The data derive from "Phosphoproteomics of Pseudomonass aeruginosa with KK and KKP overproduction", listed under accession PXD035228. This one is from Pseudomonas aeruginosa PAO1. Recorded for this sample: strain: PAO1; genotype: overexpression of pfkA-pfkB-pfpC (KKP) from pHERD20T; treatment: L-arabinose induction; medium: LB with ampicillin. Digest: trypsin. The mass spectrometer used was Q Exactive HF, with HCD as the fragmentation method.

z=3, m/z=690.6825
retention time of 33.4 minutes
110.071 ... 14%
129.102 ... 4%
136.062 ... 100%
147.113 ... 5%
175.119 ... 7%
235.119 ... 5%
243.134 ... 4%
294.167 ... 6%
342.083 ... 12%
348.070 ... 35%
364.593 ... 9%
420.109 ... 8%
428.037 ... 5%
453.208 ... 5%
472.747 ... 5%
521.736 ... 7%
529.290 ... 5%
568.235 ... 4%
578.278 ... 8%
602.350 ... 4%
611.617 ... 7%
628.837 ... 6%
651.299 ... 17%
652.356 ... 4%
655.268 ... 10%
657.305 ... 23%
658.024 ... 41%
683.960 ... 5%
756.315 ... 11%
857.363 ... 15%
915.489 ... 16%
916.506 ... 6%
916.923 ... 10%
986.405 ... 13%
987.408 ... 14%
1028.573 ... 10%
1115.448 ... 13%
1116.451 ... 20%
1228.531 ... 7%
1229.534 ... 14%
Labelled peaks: 110.071 -> immonium H, 129.102 -> y1-H2O, 147.113 -> y1, 294.167 -> b2, 472.747 -> b8-H3PO4(2+), 521.736 -> b8(2+), 529.290 -> b9-H3PO4(2+), 578.278 -> b9(2+), 602.350 -> y6, 628.837 -> y12(2+), 658.024 -> precursor-H3PO4(3+), 915.489 -> y9, 1028.573 -> y10
Rank 1: RHT[Phospho]KPNPMLGQQGGIVEK [90%]
Mods: phosphorylation on T3 | Chemical formula: C85H145N28O28PS | Theoretical neutral mass: 2069.0241 Da | Mass error: +0.7 ppm | Share of listed intensity explained: 25% | Cleavages seen: 6 of 17 | Protein match: Large ribosomal subunit protein uL24 (rplX, Q9HWE6) | Taxon: Pseudomonas aeruginosa | Order not fixed by the main ion series: R1-H2, T3-N6, P7-M8, G10-Q12, G13-E17